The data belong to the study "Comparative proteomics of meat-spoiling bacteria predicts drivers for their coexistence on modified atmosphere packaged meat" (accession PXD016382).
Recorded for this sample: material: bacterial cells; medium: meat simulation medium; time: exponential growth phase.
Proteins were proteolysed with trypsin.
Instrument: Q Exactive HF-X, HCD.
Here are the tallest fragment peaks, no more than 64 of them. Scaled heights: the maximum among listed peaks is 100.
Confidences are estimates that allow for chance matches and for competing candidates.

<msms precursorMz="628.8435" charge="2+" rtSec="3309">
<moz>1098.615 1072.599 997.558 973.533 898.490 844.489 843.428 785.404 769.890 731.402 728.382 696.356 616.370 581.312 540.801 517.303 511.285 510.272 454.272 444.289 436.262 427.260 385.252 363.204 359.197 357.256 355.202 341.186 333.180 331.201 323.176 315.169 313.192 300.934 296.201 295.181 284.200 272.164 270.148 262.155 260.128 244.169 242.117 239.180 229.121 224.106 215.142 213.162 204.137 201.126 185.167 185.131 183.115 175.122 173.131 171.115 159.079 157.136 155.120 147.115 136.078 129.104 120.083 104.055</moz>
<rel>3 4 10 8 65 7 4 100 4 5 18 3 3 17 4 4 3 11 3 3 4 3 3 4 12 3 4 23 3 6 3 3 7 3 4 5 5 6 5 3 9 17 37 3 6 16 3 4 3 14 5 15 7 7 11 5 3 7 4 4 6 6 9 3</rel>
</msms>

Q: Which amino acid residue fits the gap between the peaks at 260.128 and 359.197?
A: The gap amounts to 99.069; the matching residue is valine (V) at residue mass 99.068.

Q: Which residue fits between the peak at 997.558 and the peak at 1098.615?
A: Here the gap is 101.057, a match for threonine (T) with its residue mass of 101.048.

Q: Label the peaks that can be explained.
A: {"120.083": "immonium F", "159.079": "b2", "171.115": "internal-LG", "173.131": "internal-TV-CO", "175.122": "y1", "183.115": "internal-TV-H2O", "185.167": "internal-VL-CO", "201.126": "internal-TV", "213.162": "internal-VL", "242.117": "b3-H2O", "260.128": "b3", "262.155": "y2", "331.201": "a4", "341.186": "b4-H2O", "359.197": "b4", "363.204": "y3", "454.272": "b5-H2O", "510.272": "y4", "540.801": "y10-H2O^2+", "581.312": "y5", "728.382": "y6", "785.404": "y7", "898.490": "y8", "997.558": "y9", "1098.615": "y10"}

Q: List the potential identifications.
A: ASTVLGFAFTSR
Assignment confidence: 99%

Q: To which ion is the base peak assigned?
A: Assignment for m/z 785.404: y7, i.e. the last 7 residues (GFAFTSR), charge 1+.

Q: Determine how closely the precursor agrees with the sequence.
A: Compared with the calculated m/z (628.8353), the error amounts to +13.0 ppm.